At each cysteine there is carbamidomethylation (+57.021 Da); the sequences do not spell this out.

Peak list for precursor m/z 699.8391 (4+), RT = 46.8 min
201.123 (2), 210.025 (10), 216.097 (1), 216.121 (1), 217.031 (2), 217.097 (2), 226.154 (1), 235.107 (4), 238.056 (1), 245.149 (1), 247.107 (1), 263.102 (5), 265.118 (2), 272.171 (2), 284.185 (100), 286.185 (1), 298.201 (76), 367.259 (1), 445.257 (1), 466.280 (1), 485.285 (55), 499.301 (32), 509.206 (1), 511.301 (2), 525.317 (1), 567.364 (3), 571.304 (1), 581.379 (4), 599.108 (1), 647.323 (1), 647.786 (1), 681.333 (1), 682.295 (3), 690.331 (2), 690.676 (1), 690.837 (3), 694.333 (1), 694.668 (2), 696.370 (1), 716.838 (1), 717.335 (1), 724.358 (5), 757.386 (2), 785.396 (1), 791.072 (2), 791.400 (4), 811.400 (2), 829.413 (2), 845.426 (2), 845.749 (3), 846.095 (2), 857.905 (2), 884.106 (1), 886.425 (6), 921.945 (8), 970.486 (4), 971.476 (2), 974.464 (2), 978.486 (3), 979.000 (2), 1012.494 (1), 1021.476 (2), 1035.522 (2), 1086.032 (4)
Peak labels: 235.107 is a2 | 263.102 is b2 | 286.185 is y2-NH3 | 466.280 is y3 | 509.206 is b4-H2O | 690.676 is y18(3+) | 696.370 is y5 | 716.838 is y11(2+) | 717.335 is y11(2+) 13C | 724.358 is y19(3+) | 757.386 is y20(3+) | 791.072 is y21(3+) | 791.400 is b15-NH3(2+) | 811.400 is y6 | 829.413 is y13(2+) | 845.426 is y22(3+) | 857.905 is y14(2+) | 886.425 is y15(2+) | 921.945 is y16(2+) | 974.464 is y7 | 978.486 is y17(2+) | 1035.522 is y18(2+) | 1086.032 is y19(2+)
Peptide matches:
#1 FDYTVTNLAGGPKPHSHYDTEYRK (prob. 99%)
Elemental formula: C126H182N34O39
Bonds covered: 15 of 23
Protein match: Lysophosphatidic acid phosphatase type 6 (Acp6, Q8BP40)
Measured neutral mass: 2795.327 Da
Order taken from the database: F1-D2, P12-K13, P14-H17, T20-E21, Y22-K24

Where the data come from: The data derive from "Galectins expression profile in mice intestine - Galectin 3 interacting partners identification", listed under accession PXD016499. Origin (species): Mus musculus. The study asks whether glycolipid- and galectin-driven (GL-Lect) endocytosis operates in mouse intestinal enterocytes. Galectins in jejunum enterocyte lysates were enriched with lactose beads and identified by MS. His-tagged galectin-3 bound to jejunum (versus PBS alone) was pulled down with Ni-NTA to identify its binding partners. The sample: strain: C57BL/6; material: jejunum enterocytes. The proteins had been digested by trypsin. MS2 fragmentation method: HCD.